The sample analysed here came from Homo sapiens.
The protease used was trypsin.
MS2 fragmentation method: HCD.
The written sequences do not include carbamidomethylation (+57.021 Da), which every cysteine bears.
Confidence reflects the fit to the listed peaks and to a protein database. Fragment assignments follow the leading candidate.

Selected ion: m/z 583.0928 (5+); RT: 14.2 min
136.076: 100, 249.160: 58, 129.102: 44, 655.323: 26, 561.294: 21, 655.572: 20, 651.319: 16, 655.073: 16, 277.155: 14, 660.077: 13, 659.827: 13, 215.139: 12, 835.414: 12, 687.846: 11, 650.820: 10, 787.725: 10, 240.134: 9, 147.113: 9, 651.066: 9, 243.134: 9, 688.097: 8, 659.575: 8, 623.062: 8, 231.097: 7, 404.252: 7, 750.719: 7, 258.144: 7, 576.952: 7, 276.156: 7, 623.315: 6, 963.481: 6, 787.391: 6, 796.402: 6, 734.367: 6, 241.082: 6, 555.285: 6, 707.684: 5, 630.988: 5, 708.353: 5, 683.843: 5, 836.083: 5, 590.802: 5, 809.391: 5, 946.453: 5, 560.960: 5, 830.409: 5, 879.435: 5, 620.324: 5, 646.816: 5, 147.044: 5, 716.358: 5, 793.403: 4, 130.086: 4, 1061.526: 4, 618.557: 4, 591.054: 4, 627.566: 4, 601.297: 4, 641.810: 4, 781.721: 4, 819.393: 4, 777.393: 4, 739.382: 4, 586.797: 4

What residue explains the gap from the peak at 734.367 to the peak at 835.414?
The residue matching the gap of 101.047 is threonine (T), residue mass 101.048.

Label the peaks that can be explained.
y1 = 147.113 | y2 = 276.156 | y3 = 404.252 | y5 = 620.324 | y6 = 734.367 | y7 = 835.414 | y8 = 963.481 | y13++ = 796.402 | y16+++ = 630.988 | y18+++ = 707.684 | y21+++ = 836.083 | b2 = 277.155 | b22+++ = 879.435 | y1-H2O = 129.102 | y1-NH3 = 130.086 | y2-H2O = 258.144 | y6-H2O = 716.358 | y8-NH3 = 946.453 | y13-H2O++ = 787.391 | a2 = 249.160 | internal-LE-CO = 215.139 | internal-TE = 231.097 | internal-LE = 243.134 | Y immonium = 136.076

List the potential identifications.
YLEEQKTENGKDKEQKQTNTDKEK
Conf.: 99%

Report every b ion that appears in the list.
b2 and b22.